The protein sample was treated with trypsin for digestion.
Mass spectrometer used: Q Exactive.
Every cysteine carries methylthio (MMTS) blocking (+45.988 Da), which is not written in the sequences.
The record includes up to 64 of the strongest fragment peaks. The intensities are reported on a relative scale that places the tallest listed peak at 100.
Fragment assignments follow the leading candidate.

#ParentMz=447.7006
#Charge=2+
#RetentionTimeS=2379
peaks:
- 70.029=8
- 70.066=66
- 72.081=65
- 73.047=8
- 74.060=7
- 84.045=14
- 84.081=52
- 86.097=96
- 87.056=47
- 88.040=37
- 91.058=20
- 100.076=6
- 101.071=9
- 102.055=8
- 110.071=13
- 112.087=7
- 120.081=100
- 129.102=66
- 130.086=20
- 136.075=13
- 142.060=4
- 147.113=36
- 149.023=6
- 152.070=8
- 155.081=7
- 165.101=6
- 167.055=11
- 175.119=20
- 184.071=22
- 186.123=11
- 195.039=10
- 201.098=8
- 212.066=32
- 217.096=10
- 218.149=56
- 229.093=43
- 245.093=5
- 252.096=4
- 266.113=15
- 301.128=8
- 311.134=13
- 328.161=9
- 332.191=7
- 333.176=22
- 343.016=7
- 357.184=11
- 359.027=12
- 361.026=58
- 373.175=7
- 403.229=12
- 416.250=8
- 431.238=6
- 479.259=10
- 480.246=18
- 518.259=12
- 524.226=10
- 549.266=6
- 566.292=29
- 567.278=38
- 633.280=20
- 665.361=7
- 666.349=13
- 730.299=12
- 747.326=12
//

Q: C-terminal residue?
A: Arginine (R).

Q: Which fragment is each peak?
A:
mz,ion
175.12,y1 +R
403.23,y3 +VE
518.26,y4 +D
633.28,y5 +D
747.33,y6 +N
730.30,y6-NH3
245.09,b2-NH3
72.08,imm V
84.05,imm E-H2O
87.06,imm N
88.04,imm D
102.06,imm E
112.09,imm R-NH3
120.08,imm F

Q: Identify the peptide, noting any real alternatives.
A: FNDDVER, 99%
Likely co-fragmented peptide: NNVSFNAK (2+, m/z 447.23): y1 147.11, y2 218.15, b2 229.09, b3 328.16, y3 332.19, y4 479.26, y5 566.29, y6 665.36